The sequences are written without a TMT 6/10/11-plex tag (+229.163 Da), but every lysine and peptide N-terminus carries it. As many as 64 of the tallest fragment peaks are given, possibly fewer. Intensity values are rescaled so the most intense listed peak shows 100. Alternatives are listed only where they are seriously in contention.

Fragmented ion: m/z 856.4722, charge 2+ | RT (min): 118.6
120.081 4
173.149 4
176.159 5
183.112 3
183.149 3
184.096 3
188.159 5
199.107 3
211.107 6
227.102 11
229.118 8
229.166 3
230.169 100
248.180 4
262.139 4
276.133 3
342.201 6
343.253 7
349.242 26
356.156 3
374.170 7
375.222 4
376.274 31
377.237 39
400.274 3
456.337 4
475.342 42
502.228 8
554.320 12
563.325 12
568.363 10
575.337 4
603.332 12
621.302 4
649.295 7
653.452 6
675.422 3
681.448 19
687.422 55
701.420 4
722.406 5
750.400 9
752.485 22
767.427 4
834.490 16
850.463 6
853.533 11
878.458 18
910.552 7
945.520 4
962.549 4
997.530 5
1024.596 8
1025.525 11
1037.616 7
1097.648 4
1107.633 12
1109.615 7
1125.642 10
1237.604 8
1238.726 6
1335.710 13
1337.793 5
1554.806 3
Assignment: FPEFQFPDVK
Certainty: very high
Elemental formula: C78[13C]8H124N14[15N]2O20 | Precursor mass error: -5.2 ppm | Explained intensity: 65% | From protein: ATP synthase-coupling factor 6, mitochondrial (ATPsynCF6, Q24407) | Protein's organism: Drosophila melanogaster
What each peak is:
| m/z | ion |
|---|---|
| 120.081 | imm F |
| 199.107 | internal PE-CO |
| 227.102 | internal PE |
| 230.169 | tag ion |
| 276.133 | internal FQ |
| 349.242 | a1 |
| 374.170 | internal PEF |
| 376.274 | y1 |
| 377.237 | b1 |
| 475.342 | y2 |
| 502.228 | internal PEFQ |
| 575.337 | a3 |
| 603.332 | b3 |
| 649.295 | internal PEFQF |
| 687.422 | y4 |
| 722.406 | a4 |
| 750.400 | b4 |
| 834.490 | y5 |
| 850.463 | a5 |
| 878.458 | b5 |
| 945.520 | y6-NH3 |
| 962.549 | y6 |
| 997.530 | a6 |
| 1025.525 | b6 |
| 1109.615 | y7 |
| 1237.604 | b8 |
| 1335.710 | y9 |

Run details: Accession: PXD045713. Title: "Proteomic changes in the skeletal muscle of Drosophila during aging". Organism of origin: Drosophila melanogaster. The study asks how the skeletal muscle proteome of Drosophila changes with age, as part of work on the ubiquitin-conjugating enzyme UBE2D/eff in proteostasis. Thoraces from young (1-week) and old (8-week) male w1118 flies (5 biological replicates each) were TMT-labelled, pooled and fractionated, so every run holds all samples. Sample conditions: run type: fraction series; strain: w1118; material: thorax (skeletal muscle), male; mixed conditions: age 1 week and 8 weeks; fraction: 4. Digestion was done with trypsin. Tandem mass spectra were obtained on Orbitrap Fusion by means of HCD fragmentation.